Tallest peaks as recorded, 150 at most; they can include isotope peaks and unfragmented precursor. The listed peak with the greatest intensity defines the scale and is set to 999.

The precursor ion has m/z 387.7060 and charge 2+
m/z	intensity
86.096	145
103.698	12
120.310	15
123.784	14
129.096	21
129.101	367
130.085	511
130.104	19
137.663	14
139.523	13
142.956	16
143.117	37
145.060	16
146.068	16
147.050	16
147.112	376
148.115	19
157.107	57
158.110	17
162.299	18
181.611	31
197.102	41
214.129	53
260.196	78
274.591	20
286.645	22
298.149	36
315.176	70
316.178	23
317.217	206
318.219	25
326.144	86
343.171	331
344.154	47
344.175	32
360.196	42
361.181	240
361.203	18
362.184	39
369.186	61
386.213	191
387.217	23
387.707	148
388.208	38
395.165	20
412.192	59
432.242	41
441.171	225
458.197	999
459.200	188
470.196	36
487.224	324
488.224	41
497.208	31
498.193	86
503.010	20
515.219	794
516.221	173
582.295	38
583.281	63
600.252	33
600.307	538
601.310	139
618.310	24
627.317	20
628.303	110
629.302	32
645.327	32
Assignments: 147.11: y1 +K | 260.20: y2 +L | 317.22: y3 +G | 432.24: y4 +N[Deamidated] | 618.31: y6 +GE | 214.13: b2 +RG | 343.17: b3 +E | 458.20: b4 +N[Deamidated] | 515.22: b5 +G | 628.30: b6 +L | 129.10: y1-H2O | 130.09: y1-NH3 | 197.10: b2-NH3 | 326.14: b3-NH3 | 441.17: b4-NH3 | 497.21: b5-H2O | 498.19: b5-NH3 | 315.18: a3 | 487.22: a5 | 600.31: a6 | 387.71: parent++ | 86.10: L/I immonium | 130.10: y1-H2O isotope | 148.12: y1 isotope | 316.18: a3 isotope | 318.22: y3 isotope | 344.18: b3 isotope | 388.21: parent++ isotope | 459.20: b4 isotope | 488.22: a5 isotope | 516.22: b5 isotope | 601.31: a6 isotope | 629.30: b6 isotope
Suggested sequence: RGEN[Deamidated]GLK
Confidence: 0.99
Modifications: deamidation on N4; Elemental formula: C31H55N11O12; Monoisotopic mass: 773.4032 Da; Bond coverage: 6 of 6; Observed mass: 773.397 Da; Order taken from the database: none

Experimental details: Digestion enzyme: trypsin. Which instrument and fragmentation? Orbitrap Fusion Lumos and HCD.